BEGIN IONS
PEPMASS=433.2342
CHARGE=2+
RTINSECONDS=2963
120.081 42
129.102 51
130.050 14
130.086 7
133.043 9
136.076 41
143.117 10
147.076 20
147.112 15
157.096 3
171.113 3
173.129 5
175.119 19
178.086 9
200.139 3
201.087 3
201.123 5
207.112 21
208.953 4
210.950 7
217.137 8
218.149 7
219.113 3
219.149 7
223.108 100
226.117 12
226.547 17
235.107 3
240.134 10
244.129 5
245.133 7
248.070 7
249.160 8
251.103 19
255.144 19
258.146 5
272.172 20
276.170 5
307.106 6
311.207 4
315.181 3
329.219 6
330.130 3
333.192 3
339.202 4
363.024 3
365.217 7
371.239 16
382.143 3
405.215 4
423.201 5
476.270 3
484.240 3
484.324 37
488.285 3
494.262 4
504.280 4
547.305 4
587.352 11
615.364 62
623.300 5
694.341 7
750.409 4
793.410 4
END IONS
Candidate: SYMLVPR
Confidence: secure
Other candidates: none close
Modified residues: none
Precursor mass error: +1.3 ppm
Share of listed intensity explained: 46%
Bonds covered: 5 of 6
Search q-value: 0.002
Protein match: DUF4382 domain-containing protein (CBS1_02025, A0ABX5QQ84)
Observed mass: 864.454 Da
Residues the ladder does not order: S1-Y2
Fragment matches:
- 136.076: imm. Y
- 175.119: y1
- 217.137: int. ML-CO
- 223.108: a2
- 245.133: int. ML
- 251.103: b2
- 255.144: y2-NH3
- 272.172: y2
- 371.239: y3
- 382.143: b3
- 484.324: y4
- 615.364: y5

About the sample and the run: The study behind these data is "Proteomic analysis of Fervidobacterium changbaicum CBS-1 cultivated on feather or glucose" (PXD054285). The sample was obtained from Fervidobacterium changbaicum. The peptides come from proteins digested with trypsin. Measurements were performed with Orbitrap Exploris 480 as the instrument.